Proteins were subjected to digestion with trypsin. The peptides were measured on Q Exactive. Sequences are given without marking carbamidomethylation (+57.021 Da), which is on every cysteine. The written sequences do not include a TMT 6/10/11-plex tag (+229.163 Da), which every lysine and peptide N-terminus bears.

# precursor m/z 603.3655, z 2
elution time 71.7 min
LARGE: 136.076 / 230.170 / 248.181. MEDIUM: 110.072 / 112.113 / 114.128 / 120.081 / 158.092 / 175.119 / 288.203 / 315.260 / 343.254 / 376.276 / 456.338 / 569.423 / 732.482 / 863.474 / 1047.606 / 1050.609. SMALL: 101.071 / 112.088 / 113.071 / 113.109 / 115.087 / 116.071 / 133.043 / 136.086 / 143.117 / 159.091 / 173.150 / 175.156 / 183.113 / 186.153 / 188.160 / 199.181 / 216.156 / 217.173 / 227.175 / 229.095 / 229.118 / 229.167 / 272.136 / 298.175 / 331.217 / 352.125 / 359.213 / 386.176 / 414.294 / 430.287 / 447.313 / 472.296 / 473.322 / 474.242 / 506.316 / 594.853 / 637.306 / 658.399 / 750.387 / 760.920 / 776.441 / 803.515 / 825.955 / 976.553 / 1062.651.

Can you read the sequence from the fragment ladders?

Neutral precursor mass: 1204.716 Da, from m/z 603.3655 at charge 2+.

y ions in order from the C-terminus, measured from water plus a proton (19.018):
y1 175.119: +156.101 = R
y? 474.242: +299.123 = an unassigned stretch
y? 637.306: +163.064 = Y
y? 750.387: +113.081 = L/I
y? 863.474: +113.087 = L/I
Gap between the last y ion and the whole peptide (MH+): 342.25 = L/I with the terminal +229.16

Take a proton (1.007) as the start and read the b series from the N-terminus:
b1 343.254: +342.247 = L/I with the terminal +229.16
b2 456.338: +113.084 = L/I
b3 569.423: +113.085 = L/I
b4 732.482: +163.059 = Y
b5 803.515: +71.033 = A
End of the b ladder to MH+ - H2O: 384.20 = an unassigned stretch

From b 803.515, y 175.119 and the neutral mass: 228.10 = a gap consistent with D + L/I, or E + V, or M + P, or N + N

Putting the steps together: LLLYA(228.10 Da)R. This is not a full sequence. L is written for L/I.

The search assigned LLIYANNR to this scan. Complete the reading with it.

228.10 Da is NN, whose residues add up to 228.086.
The peptide's calculated mass is 1204.713 Da.

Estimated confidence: 99%
Labelled peaks: 175.12 is y1 +R, 474.24 is y4 +ANN, 637.31 is y5 +Y, 750.39 is y6 +I, 863.47 is y7 +L, 343.25 is b1 +L, 456.34 is b2 +L, 569.42 is b3 +I, 732.48 is b4 +Y, 803.52 is b5 +A, 158.09 is y1-NH3, 272.14 is y2-NH3, 386.18 is y3-NH3, 315.26 is a1, 594.85 is parent-NH3++, 112.09 is imm. R-NH3, 136.08 is imm. Y, 230.17 is tag ion